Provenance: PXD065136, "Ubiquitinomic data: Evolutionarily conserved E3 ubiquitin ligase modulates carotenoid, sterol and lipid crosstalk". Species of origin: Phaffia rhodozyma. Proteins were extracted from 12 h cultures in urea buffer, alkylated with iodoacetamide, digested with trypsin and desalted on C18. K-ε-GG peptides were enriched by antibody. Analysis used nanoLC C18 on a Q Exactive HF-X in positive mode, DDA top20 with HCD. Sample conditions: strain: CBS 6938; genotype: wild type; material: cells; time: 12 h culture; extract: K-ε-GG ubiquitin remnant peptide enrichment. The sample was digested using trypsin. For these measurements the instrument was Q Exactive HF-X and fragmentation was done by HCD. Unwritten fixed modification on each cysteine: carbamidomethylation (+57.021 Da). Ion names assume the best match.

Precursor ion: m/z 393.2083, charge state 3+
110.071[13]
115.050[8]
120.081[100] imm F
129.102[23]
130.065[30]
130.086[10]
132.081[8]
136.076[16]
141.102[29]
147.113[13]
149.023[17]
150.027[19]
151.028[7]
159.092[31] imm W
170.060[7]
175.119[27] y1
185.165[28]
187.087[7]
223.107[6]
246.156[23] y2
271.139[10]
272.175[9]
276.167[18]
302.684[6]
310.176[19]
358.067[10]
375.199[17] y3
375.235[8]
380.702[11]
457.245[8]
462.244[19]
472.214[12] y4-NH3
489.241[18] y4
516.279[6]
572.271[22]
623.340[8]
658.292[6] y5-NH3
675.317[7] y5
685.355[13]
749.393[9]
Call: IK[GG]FWNEAR (0.99)
Modified residues: a diglycine remnant of ubiquitin on K2
Formula: C54H80N16O14
Matched intensity: 37%
From protein: 60s ribosomal protein l5 (A0A0F7SHW7)
Protein positions: 289-296
Protein's organism: Phaffia rhodozyma
Neutral mass: 1176.603 Da
Order not fixed by the main ion series: I1-F3